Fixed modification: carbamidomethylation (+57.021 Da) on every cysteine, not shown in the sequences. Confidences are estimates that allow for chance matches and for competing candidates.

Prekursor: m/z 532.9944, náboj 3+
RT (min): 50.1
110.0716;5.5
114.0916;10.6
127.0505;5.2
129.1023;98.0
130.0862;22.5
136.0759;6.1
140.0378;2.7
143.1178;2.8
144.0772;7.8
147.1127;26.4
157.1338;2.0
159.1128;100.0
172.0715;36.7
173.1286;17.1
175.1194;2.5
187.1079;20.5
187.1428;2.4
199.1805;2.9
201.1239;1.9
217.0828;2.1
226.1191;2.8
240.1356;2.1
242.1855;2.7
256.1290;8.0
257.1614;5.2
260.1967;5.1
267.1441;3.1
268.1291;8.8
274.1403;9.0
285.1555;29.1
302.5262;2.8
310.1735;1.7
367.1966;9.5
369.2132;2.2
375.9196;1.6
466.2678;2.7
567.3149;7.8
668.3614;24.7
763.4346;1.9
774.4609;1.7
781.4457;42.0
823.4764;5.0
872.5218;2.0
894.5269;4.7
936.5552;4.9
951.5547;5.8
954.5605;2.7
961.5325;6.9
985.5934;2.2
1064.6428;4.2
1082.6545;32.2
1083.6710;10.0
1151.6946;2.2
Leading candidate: SVSIKPLEDRIVIK [firm]
PTMs: none | Calculated monoisotopic mass: 1595.9610 Da | Precursor error: +0.2 ppm | Share of listed intensity explained: 53% | Bonds covered: 7 of 13 | Precursor neutral mass: 1595.961 Da | Residues the ladder does not order: S1-V2, I4-K5, E8-V12
Annotation: 129.1023 -> y1-H2O, 130.0862 -> y1-NH3, 147.1127 -> y1, 159.1128 -> a2, 187.1079 -> b2, 242.1855 -> y2-H2O, 256.1290 -> b3-H2O, 260.1967 -> y2, 274.1403 -> b3, 369.2132 -> b4-H2O, 872.5218 -> y7, 985.5934 -> y8, 1064.6428 -> y9-H2O, 1082.6545 -> y9
Looks chimeric with: NGLLTTVGYK (2+), giving 172.0715 -> b2, 285.1555 -> b3, 310.1735 -> y2, 367.1966 -> y3, 466.2678 -> y4, 567.3149 -> y5, 668.3614 -> y6, 781.4457 -> y7, 894.5269 -> y8, 951.5547 -> y9

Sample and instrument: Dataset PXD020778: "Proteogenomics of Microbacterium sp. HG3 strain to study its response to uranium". The sample originates from Microbacterium sp. Experimental condition: strain: HG3. Protease for the digest: trypsin. Measurements were performed with Q Exactive HF as the instrument.